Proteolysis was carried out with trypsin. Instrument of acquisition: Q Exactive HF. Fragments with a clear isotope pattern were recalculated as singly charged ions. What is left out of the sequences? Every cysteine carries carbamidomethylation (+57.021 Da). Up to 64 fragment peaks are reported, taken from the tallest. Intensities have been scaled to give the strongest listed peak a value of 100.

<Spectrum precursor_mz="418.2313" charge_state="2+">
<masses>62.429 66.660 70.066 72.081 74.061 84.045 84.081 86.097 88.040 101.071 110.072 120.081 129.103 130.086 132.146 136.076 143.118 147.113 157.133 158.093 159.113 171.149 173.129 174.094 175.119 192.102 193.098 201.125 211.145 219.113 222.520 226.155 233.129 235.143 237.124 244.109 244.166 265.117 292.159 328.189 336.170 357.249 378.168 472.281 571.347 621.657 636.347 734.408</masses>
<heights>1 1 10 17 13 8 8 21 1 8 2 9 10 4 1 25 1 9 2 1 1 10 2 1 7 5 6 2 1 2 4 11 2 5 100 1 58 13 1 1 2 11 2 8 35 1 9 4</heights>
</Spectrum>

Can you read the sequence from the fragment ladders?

Precursor (2+) at m/z 418.2313: neutral mass 834.448 Da.

Series: y; read from: C-terminus; start: water plus a proton (19.018):
y1 147.113: +128.095 = K
y2 244.166: +97.053 = P
y3 357.249: +113.083 = L/I
y4 472.281: +115.032 = D
y5 571.347: +99.066 = V
y6 734.408: +163.061 = Y
What is left from the last y ion to MH+: 101.05 = T

Matched to TYVDLPK, 834.449 Da calc. The steps do not tell L from I, so the letters chosen there are not shown by the ladders.

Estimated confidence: near certain
Marked peaks: 70.066 P immonium, 72.081 V immonium, 74.061 a1, 84.081 K-NH3 immonium, 86.097 L/I immonium, 88.040 D immonium, 129.103 y1-H2O, 130.086 y1-NH3, 136.076 Y immonium, 147.113 y1, 211.145 internal-LP, 226.155 y2-H2O, 237.124 a2, 244.166 y2, 265.117 b2, 328.189 internal-VDL, 357.249 y3, 378.168 internal-YVD, 472.281 y4, 571.347 y5, 734.408 y6